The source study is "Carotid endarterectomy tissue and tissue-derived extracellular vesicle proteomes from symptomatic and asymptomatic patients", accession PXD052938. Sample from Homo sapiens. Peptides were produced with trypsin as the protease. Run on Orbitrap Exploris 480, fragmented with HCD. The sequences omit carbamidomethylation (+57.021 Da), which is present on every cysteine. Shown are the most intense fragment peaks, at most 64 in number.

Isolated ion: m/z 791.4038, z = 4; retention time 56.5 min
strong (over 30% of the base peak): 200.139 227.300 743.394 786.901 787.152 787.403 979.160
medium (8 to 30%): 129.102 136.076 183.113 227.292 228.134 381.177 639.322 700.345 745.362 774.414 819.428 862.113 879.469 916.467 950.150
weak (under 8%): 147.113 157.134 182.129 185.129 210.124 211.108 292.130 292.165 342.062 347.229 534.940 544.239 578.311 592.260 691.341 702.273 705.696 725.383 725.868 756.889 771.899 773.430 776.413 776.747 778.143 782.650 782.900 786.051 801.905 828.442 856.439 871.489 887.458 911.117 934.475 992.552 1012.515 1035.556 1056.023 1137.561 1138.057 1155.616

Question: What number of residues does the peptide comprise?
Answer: Residues: 29.

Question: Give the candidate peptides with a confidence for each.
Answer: QVSTYQEVIRGEGILPDGGEYKPPSDSLK - 0.99

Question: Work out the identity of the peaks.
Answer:
129.102 → y1-H2O
136.076 → imm(Y)
147.113 → y1
200.139 → a2
210.124 → b2-H2O
211.108 → b2-NH3
228.134 → b2
292.130 → YQ internal
292.165 → YK internal
347.229 → y3
534.940 → y15(3+)
639.322 → y12(2+)
705.696 → y20(3+)
725.383 → y7-H2O
743.394 → y7
745.362 → y14(2+)
771.899 → b14-H2O(2+)
776.413 → y22(3+)
776.747 → y22(3+) isotope
786.901 → prec-H2O(4+)
787.152 → prec-NH3(4+)
787.403 → prec-NH3(4+) isotope
801.905 → y15(2+)
819.428 → y23(3+)
828.442 → b15-H2O(2+)
862.113 → y24(3+)
871.489 → y8
916.467 → y25(3+)
934.475 → b17-H2O(2+)
950.150 → y26(3+)
979.160 → y27(3+)
1056.023 → b20-H2O(2+)
1137.561 → b21-H2O(2+)
1138.057 → b21-NH3(2+)

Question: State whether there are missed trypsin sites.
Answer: Missed after R10; count 1.